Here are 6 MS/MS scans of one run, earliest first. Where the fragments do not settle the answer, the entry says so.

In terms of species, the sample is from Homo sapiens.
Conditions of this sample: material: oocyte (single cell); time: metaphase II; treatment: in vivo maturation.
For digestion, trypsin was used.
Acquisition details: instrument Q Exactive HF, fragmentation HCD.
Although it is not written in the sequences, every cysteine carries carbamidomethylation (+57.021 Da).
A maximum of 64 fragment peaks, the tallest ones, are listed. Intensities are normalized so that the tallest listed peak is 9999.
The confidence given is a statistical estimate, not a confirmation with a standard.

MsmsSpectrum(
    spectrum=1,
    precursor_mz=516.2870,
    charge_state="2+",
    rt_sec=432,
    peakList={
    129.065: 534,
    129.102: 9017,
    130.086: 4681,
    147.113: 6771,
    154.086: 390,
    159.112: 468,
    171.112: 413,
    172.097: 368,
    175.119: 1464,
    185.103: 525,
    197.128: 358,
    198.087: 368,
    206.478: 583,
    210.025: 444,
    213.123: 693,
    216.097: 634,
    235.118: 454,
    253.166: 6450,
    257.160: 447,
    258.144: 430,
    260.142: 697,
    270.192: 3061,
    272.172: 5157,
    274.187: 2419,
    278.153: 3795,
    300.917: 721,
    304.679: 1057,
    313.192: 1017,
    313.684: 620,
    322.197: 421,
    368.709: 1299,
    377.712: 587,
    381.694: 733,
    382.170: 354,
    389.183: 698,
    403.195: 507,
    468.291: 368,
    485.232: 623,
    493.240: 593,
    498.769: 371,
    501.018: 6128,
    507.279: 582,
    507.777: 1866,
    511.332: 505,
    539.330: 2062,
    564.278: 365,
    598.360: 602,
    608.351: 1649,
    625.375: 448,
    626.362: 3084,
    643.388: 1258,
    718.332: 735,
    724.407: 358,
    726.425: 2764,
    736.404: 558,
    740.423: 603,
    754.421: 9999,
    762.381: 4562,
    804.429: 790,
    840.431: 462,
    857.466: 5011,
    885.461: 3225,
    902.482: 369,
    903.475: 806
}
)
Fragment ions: y(1) 175.119, y(4) 564.278, y(6) 762.381, y(6)++ 381.694, b(2) 270.192, b(4) 468.291, b(2)-NH3 253.166, b(7)-NH3 840.431, precursor-H2O++ 507.279, precursor-NH3++ 507.777
Likeliest peptide: LRPTPEYR
ID confidence: favoured, 75%
Other contenders: other [outside chance, 25%]

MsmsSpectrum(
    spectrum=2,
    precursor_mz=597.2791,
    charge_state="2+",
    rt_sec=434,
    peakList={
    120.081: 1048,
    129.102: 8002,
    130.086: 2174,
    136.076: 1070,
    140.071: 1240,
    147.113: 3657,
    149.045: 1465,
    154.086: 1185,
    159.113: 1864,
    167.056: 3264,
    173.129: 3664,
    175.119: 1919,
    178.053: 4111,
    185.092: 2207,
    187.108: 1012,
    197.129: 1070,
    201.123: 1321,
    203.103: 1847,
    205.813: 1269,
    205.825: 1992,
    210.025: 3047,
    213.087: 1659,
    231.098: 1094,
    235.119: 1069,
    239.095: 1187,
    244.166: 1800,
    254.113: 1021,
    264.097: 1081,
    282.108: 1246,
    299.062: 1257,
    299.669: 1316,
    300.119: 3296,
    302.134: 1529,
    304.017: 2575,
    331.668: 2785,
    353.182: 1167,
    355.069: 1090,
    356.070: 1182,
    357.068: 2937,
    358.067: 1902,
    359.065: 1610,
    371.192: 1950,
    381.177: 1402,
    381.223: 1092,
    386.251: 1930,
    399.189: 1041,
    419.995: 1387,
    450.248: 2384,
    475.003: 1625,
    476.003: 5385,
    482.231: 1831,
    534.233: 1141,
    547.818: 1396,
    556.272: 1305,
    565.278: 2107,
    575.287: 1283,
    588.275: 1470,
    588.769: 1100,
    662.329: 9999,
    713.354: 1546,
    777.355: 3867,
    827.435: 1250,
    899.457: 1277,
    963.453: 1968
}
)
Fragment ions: y(1) 147.113, y(3) 450.248, y(4) 565.278, y(5) 662.329, y(5)++ 331.668, y(6) 777.355, y(8) 963.453, y(8)++ 482.231, b(2) 231.098, y(1)-H2O 129.102, y(1)-NH3 130.086, y(3)-CH4SO 386.251, y(5)-CH4SO++ 299.669, y(6)-CH4SO 713.354, y(8)-CH4SO 899.457, b(2)-H2O 213.087, b(3)-H2O 300.119, b(4)-H2O 399.189, a(2) 203.103, precursor-H2O++ 588.275, precursor-NH3++ 588.769, internal-SVD 302.134
Likeliest peptide: ETSVDPDM[Oxidation]RK
ID confidence: secure, 99%
Molecular formula: C47H80N14O20S | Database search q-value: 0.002 | Stretches of unproven order: E1-T2, S3-V4, M8-R9

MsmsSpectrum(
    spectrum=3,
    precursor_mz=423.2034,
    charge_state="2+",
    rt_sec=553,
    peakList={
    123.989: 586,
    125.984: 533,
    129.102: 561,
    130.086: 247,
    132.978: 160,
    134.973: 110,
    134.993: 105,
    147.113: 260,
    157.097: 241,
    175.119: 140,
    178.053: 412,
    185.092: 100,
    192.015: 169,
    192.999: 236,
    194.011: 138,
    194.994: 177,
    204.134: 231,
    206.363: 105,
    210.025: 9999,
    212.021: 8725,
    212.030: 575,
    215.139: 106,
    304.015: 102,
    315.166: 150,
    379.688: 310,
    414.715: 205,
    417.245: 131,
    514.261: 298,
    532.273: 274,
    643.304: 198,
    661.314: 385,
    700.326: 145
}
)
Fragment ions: y(1) 175.119, y(3) 417.245, y(4) 532.273, y(5) 661.314, y(6)++ 379.688, b(2) 185.092, y(4)-H2O 514.261, y(5)-H2O 643.304, a(2) 157.097
Likeliest peptide: SPEDLER
ID confidence: probable, 90%
Molecular formula: C34H56N10O15 | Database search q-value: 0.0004 | Stretches of unproven order: L5-E6

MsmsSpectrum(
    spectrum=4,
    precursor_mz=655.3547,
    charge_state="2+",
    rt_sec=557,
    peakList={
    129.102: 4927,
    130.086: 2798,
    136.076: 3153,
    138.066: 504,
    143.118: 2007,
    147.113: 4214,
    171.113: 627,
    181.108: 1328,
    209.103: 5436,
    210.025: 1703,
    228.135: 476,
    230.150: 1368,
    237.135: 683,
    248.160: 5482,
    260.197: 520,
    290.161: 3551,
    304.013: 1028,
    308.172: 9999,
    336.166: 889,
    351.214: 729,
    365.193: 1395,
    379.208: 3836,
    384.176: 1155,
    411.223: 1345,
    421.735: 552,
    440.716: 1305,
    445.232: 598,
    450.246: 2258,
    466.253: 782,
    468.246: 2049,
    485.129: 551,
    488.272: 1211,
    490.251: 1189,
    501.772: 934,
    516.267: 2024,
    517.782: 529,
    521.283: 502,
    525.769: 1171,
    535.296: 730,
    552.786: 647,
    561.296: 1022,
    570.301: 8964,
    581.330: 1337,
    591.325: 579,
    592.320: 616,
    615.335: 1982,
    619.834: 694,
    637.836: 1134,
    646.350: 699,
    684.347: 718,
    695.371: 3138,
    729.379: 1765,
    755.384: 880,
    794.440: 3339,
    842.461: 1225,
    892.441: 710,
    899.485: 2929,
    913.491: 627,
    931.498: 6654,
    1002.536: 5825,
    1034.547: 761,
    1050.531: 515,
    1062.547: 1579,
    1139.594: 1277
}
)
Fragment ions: y(1) 147.113, y(2) 248.160, y(3) 411.223, y(4) 468.246, y(5) 581.330, y(6) 695.371, y(7) 794.440, y(8) 931.498, y(8)++ 466.253, y(9) 1002.536, y(9)++ 501.772, y(10) 1139.594, y(10)++ 570.301, y(11)++ 619.834, b(2) 171.113, b(3) 308.172, b(4) 379.208, b(5) 516.267, b(6) 615.335, b(7) 729.379, b(7)++ 365.193, b(8) 842.461, b(8)++ 421.735, b(9) 899.485, b(9)++ 450.246, b(10) 1062.547, y(1)-H2O 129.102, y(1)-NH3 130.086, y(2)-H2O 230.150, y(8)-H2O 913.491, y(10)-H2O++ 561.296, b(3)-H2O 290.161, a(2) 143.118, a(4) 351.214, a(5) 488.272, a(10) 1034.547, precursor-H2O++ 646.350, internal-HA-CO 181.108, internal-HA 209.103, internal-NL 228.135, internal-VH 237.135, internal-VHAH 445.232, immonium Y 136.076
Likeliest peptide: AVHAHVNLGYTK
ID confidence: secure, 99%
Molecular formula: C59H92N18O16 | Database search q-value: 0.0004 | Stretches of unproven order: none

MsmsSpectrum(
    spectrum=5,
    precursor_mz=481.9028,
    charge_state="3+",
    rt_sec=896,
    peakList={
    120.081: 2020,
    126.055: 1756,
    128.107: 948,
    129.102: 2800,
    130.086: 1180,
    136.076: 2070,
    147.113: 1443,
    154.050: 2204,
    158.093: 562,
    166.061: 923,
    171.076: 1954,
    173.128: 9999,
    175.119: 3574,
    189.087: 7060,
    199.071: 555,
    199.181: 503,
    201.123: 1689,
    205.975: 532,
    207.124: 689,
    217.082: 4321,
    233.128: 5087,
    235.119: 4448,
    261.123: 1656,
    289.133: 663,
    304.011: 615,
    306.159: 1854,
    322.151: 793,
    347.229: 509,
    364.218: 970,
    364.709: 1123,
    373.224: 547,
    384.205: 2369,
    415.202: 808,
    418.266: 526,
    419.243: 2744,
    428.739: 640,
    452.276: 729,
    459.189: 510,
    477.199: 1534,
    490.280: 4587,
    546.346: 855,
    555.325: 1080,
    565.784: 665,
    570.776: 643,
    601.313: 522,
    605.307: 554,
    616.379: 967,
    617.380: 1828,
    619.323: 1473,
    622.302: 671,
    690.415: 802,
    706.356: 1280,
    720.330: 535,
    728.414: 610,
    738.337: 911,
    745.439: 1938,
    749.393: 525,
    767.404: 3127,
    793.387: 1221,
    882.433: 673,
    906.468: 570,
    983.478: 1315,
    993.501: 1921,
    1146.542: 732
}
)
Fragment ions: y(1) 175.119, y(2) 306.159, y(3) 419.243, y(4) 490.280, y(5) 619.323, y(6) 706.356, y(7) 793.387, y(8) 906.468, y(9) 993.501, y(10)++ 565.784, b(2) 217.082, b(7) 738.337, y(1)-NH3 158.093, y(2)-NH3 289.133, y(5)-H2O 601.313, y(11)-H2O++ 605.307, b(2)-H2O 199.071, b(7)-H2O 720.330, a(2) 189.087, internal-PHS 322.151
Likeliest peptide: SEPHSLSSEALMR
ID confidence: secure, 99%
Molecular formula: C59H98N18O22S | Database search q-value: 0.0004 | Stretches of unproven order: S1-E2

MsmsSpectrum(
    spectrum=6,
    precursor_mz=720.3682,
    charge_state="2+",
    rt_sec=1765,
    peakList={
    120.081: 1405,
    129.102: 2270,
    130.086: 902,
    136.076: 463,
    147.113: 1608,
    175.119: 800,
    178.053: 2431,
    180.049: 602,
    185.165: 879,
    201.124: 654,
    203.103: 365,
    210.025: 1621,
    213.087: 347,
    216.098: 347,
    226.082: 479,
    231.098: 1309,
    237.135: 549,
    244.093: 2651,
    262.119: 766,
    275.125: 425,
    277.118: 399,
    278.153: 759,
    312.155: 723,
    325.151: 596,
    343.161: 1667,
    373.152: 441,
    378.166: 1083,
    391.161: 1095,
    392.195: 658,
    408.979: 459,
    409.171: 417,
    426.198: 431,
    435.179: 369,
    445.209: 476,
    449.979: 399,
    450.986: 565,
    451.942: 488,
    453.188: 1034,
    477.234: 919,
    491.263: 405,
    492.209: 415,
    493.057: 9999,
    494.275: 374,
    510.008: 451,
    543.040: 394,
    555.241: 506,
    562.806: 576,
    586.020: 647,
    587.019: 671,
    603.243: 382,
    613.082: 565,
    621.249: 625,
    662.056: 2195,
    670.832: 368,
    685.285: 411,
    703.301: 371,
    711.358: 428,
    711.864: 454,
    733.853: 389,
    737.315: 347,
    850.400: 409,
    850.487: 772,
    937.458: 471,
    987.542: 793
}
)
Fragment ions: y(1) 147.113, y(2) 278.153, y(3) 392.195, y(4) 491.263, y(7) 850.487, y(8) 987.542, y(8)++ 494.275, y(9)++ 562.806, b(3) 453.188, b(5) 737.315, b(6) 850.400, y(1)-H2O 129.102, y(1)-NH3 130.086, b(3)-H2O 435.179, precursor-H2O++ 711.358, immonium F 120.081, precursor-H2O++ 13C 711.864
Likeliest peptide: EWHHFLVVNMK
ID confidence: secure, 99%
Molecular formula: C68H98N18O15S | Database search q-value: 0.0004 | Stretches of unproven order: E1-W2